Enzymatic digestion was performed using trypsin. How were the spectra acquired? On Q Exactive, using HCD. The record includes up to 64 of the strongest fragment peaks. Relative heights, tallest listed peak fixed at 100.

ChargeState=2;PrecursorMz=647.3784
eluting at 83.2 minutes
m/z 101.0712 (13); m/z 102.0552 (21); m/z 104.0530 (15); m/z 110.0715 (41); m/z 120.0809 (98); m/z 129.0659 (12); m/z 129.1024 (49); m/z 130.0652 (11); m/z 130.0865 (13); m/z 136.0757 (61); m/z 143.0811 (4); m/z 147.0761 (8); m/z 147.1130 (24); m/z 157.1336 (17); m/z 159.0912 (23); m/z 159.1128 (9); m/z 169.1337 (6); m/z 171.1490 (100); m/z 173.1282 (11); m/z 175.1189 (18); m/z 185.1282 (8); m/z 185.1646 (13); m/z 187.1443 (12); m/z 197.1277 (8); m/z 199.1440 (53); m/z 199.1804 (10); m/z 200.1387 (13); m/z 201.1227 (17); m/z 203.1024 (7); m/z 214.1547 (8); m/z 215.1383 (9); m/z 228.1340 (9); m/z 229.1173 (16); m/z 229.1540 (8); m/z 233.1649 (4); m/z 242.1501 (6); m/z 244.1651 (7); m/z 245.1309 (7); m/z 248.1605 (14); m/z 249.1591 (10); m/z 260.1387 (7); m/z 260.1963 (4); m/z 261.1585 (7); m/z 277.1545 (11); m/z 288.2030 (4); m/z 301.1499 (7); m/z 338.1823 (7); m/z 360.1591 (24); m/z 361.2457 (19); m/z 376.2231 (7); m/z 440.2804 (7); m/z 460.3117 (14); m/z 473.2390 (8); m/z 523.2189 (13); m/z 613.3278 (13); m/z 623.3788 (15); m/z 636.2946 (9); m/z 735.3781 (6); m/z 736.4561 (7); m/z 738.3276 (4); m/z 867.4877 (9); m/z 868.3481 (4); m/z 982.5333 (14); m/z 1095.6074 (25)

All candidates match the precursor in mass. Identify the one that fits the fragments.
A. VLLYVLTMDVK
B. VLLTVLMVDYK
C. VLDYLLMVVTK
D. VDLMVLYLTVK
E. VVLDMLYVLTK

E (VVLDMLYVLTK). The b and y ions that match come to 1 for A, 1 for B, 2 for C, 4 for D and 10 for E.

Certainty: confident, 99%
Peak annotations: immonium M 104.0530, y1-H2O 129.1024, y1-NH3 130.0865, immonium Y 136.0757, y1 147.1130, a2 171.1490, b2 199.1440, y2 248.1605, internal LDM 360.1591, y3 361.2457, internal LYV 376.2231, y4 460.3117, internal LDML 473.2390, internal DMLY 523.2189, y5 623.3788, y6 736.4561, y7 867.4877, y8 982.5333, y9 1095.6074